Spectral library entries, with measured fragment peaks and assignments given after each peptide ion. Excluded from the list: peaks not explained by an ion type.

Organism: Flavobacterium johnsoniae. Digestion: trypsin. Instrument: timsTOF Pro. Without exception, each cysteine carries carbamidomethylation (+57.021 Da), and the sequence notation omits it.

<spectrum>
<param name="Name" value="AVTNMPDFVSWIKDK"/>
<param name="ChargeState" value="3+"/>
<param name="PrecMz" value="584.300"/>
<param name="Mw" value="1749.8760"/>
<mz>262.14 360.15 499.23 689.40 776.42 790.90 875.50 1137.61 1234.64 1365.69</mz>
<intensity>5 5 6 12 13 6 11 4 100 57</intensity>
<assignment>"y2+" "internal PDF" "b5-H2O+" "y5+" "y6+" "y13++" "y7+" "y9+" "y10+" "y11+"</assignment>
</spectrum>
P(correct): 0.99

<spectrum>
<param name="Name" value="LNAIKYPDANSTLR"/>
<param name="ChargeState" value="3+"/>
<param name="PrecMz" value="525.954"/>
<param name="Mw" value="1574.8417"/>
<mz>299.17 395.23 400.74 458.27 476.28 573.30 582.81 590.32 639.34 661.36 686.37 731.88 776.39 856.42 873.45 1036.50 1259.66</mz>
<intensity>32 12 8 7 86 7 33 12 7 18 12 41 20 39 100 78 21</intensity>
<assignment>"b3+" "b4-NH3+" "b7++" "y4-H2O+" "y4+" "y5-NH3+" "y10++" "y5+" "y11++" "y6+" "b6-NH3+" "y13++" "y7+" "y8-NH3+" "y8+" "y9+" "y11-H2O+"</assignment>
</spectrum>
P(correct): 0.99

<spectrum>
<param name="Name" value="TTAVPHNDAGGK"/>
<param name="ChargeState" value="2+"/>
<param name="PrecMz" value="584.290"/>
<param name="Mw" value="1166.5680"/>
<mz>256.13 274.14 373.20 398.19 533.77 561.26 698.33 777.38 795.38 836.39 877.41 894.46 965.49</mz>
<intensity>12 5 2 8 2 7 4 2 100 3 2 2 4</intensity>
<assignment>"b3-H2O+" "b3+" "b4+" "y8++" "y11++" "y6+" "y7+" "y8-H2O+" "y8+" "b8+" "y9-NH3+" "y9+" "y10+"</assignment>
</spectrum>
P(correct): 0.99